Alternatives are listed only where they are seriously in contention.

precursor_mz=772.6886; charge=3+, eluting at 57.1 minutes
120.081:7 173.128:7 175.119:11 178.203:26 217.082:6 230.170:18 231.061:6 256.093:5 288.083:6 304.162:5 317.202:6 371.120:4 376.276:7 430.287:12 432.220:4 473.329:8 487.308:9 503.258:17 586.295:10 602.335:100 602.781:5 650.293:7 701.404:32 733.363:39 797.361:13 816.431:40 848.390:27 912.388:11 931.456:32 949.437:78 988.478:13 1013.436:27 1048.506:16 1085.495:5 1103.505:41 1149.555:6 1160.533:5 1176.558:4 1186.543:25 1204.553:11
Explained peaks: Imm-F at 120.081, y1+ at 175.119, internal DT at 217.082, intact tag at 230.170, internal DD at 231.061, internal DDG at 288.083, y2+ at 304.162, b1+ at 317.202, b2+ at 430.287, y3+ at 432.220, b3+ at 487.308, y4+ at 503.258, y5-CH4SO+ at 586.295, b4+ at 602.335, y5+ at 650.293, b5+ at 701.404, y6-CH4SO+ at 733.363, y6+ at 797.361, b6+ at 816.431, y7-CH4SO+ at 848.390, y7+ at 912.388, b7+ at 931.456, y8-CH4SO+ at 949.437, b8+ at 988.478, y8+ at 1013.436, y9-CH4SO+ at 1048.506, b9-H2O+ at 1085.495, b9+ at 1103.505, y10-CH4SO+ at 1149.555, a10+ at 1176.558, b10-H2O+ at 1186.543, b10+ at 1204.553
Sequence: [TMT6plex]-SLGDVDDGDTVTDFM[Oxidation]AQER (prob. 99%)
Elemental formula: C92[13C]4H151N24[15N]O39S; Explained intensity: 91%; Bond coverage: 18 of 18; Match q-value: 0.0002; Source protein: Ribosome-releasing factor 2, mitochondrial (Gfm2, Q8R2Q4); Protein positions: 99-117; Neutral mass: 2315.044 Da; Residues the ladder does not order: none

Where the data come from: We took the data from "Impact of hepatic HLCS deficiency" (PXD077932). Sample species: Mus musculus. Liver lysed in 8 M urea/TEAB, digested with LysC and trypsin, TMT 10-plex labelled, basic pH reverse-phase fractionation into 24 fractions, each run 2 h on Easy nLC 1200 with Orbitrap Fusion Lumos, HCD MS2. Recorded for this sample: run type: fraction series; material: liver; genotype: Hlcs floxed; time: 24 h fasted; tmt mix: eGFP-injected control and iCre-injected Hlcs liver knockout; fraction: 5. Protein cleavage by trypsin. Fragmentation by HCD; spectra measured on Orbitrap Fusion Lumos.